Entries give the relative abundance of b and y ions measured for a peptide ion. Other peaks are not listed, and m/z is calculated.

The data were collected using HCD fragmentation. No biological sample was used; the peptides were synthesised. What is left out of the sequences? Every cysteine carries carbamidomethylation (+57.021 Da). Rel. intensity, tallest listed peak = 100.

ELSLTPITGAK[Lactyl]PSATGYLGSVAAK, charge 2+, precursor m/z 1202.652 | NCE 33
147.113	6	y1
218.150	8	y2
243.134	8	b2
289.187	9	y3
330.166	10	b3
388.255	4	y4
443.250	4	b4
532.309	15	y6
544.298	5	b5
641.350	3	b6
645.393	9	y7
808.456	4	y8
865.478	8	y9
966.525	11	y10
1037.563	6	y11
1124.595	4	y12
1221.647	100	y13
1421.763	14	y14
1492.801	5	y15
1549.822	13	y16
1650.870	14	y17
1861.007	11	y19

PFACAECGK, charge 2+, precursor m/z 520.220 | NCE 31
147.113	5	y1
204.134	5	y2
245.128	32	b2
316.166	11	b3
362.641	2	y6++
364.165	20	y3
471.694	3	y8++
476.196	4	b4
493.208	8	y4
547.233	2	b5
564.245	15	y5
676.276	3	b6
724.275	32	y6
795.312	100	y7
942.381	54	y8

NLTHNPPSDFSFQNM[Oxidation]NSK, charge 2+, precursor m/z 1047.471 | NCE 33
228.134	17	b2
234.145	10	y2
329.182	17	b3
348.188	19	y3
466.241	43	b4
562.262	15	b10++
580.284	100	b5
677.337	12	b6
1118.494	24	y9
1417.605	30	y12
1514.658	72	y13

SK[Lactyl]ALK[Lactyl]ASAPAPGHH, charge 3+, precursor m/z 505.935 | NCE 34
156.077	20	y1
224.109	7	y4++
288.155	22	b2
293.136	7	y2
308.154	19	y6++
336.700	18	b5++
343.672	1	y7++
350.157	5	y3
359.193	48	b3
372.219	3	b6++
387.188	1	y8++
415.735	4	b7++
447.210	100	y4
451.253	1	b8++
472.277	30	b4
518.247	15	y5
522.765	1	y10++
612.335	2	b12++
615.300	50	y6
672.393	14	b5
686.337	5	y7
743.430	5	b6
773.369	5	y8
830.462	1	b7
844.406	4	y9
901.499	1	b8
1044.522	1	y10

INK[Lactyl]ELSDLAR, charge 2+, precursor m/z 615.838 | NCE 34
175.119	32	y1
228.134	19	b2
246.156	9	y2
359.240	33	y3
428.250	30	b3
474.267	11	y4
493.264	2	b8++
502.275	9	y8++
557.293	6	b4
559.296	5	y9++
561.299	63	y5
674.383	96	y6
803.426	100	y7
985.520	2	b8
1003.542	78	y8
1117.585	31	y9

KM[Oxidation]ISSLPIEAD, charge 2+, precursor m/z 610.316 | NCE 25
134.045	21	y1
205.082	52	y2
276.138	2	b2
334.124	19	y3
387.215	55	b7++
389.222	7	b3
443.757	19	b8++
447.209	2	y4
476.254	4	b4
508.278	72	b9++
543.797	35	b10++
544.261	52	y5
563.286	6	b5
657.345	3	y6
676.370	100	b6
773.423	3	b7
831.409	2	y8
886.507	53	b8
1015.549	44	b9

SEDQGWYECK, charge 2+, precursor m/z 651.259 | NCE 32
147.113	16	y1
217.082	89	b2
307.143	100	y2
332.109	29	b3
436.186	39	y3
460.167	4	b4
517.189	7	b5
599.249	80	y4
703.268	2	b6
785.329	27	y5
842.350	87	y6
866.332	1	b7
970.409	14	y7
1085.436	47	y8

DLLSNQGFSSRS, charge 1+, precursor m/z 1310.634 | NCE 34
229.118	12	b2
262.151	4	y2
342.202	10	b3
349.183	8	y3
429.234	6	b4
436.215	8	y4
543.277	5	b5
583.283	5	y5
640.305	13	y6
671.336	8	b6
728.357	7	b7
768.363	11	y7
875.426	3	b8
882.406	7	y8
969.438	5	y9
1082.522	5	y10
1195.607	100	y11
1205.591	18	b11

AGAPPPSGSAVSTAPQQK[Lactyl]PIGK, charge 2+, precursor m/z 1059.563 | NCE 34
200.103	9	b3
204.134	27	y2
297.156	20	b4
394.208	12	b5
414.271	100	y4
614.387	24	y5
862.963	19	y17++
911.489	61	y18++
960.015	83	y19++
967.557	40	y8
1038.594	15	y9
1226.674	13	y11
1724.918	22	y17
1821.970	20	y18

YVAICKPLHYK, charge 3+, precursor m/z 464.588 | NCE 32
147.113	15	y1
263.139	36	b2
310.176	40	y2
329.190	3	y5++
334.176	10	b3
393.237	3	y6++
447.235	27	y3
473.252	62	y7++
529.794	29	y8++
560.319	7	y4
565.313	97	y9++
614.847	26	y10++
657.372	100	y5
785.467	29	y6
945.497	52	y7
1058.582	4	y8
1129.619	1	y9

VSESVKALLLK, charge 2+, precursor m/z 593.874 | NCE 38
147.113	100	y1
187.108	45	b2
260.197	60	y2
316.150	5	b3
343.252	4	y6++
373.281	22	y3
403.182	19	b4
436.302	25	y8++
486.365	16	y4
500.824	13	y9++
544.340	56	y10++
557.402	43	y5
685.497	61	y6
701.383	22	b7
784.565	23	y7
814.467	35	b8
871.598	46	y8
927.551	18	b9
1000.640	27	y9
1087.672	31	y10

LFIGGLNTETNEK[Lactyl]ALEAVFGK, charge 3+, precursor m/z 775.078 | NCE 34
147.113	23	y1
204.134	53	y2
261.158	73	y5++
261.160	73	b2
351.203	100	y3
374.244	3	b3
431.265	4	b4
450.271	29	y4
488.287	12	b5
521.308	44	y5
601.371	10	b6
650.351	53	y6
715.414	8	b7
763.435	54	y7
816.461	6	b8
834.472	85	y8
945.504	4	b9
1034.588	31	y9
1160.595	4	b11
1163.631	9	y10
1277.674	9	y11
1289.637	22	b12
1378.721	9	y12
1489.753	4	b13

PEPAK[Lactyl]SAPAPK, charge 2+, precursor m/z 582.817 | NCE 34
147.113	14	y1
227.103	30	b2
242.150	7	y5++
244.166	43	y2
315.203	4	y3
412.255	23	y4
469.769	100	y9++
483.293	8	y5
570.325	21	y6
770.441	14	y7
841.478	13	y8
921.468	5	b9
938.531	87	y9
1067.573	3	y10